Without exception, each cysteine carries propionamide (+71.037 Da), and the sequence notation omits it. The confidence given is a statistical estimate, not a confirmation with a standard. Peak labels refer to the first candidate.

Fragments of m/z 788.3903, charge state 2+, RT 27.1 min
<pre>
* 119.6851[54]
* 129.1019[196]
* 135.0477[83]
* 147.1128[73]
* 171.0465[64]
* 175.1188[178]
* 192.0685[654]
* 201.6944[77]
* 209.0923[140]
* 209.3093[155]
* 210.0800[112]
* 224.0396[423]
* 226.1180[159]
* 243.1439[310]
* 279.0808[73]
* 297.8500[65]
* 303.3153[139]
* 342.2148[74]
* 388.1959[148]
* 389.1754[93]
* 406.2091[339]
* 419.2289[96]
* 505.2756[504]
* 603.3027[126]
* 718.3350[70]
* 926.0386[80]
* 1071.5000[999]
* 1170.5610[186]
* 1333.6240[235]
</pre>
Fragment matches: 175.1188 y1+ | 226.1180 b2-NH3+ | 243.1439 b2+ | 388.1959 b3-H2O+ | 389.1754 b3-NH3+ | 406.2091 b3+ | 505.2756 b4+ | 603.3027 y5+ | 718.3350 y6+ | 1071.5000 y9+ | 1170.5610 y10+ | 1333.6240 y11+
Possible peptides:
* NKYVPQQDALEDR (0.99)
Matched intensity: 57% | Bonds covered: 6 of 12 | Protein's organism: Mus musculus

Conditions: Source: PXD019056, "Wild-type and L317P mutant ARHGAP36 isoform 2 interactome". Sample origin: Mus musculus. Conditions of this sample: strain: NIH-3T3; material: fibroblast cells; treatment: retroviral transduction of ARHGAP36-LAP; time: 24 hours after transduction; medium: DMEM with 10% calf serum; extract: LAP tandem affinity purification (anti-GFP and S-protein beads), on-bead digest. The peptides result from digestion with trypsin.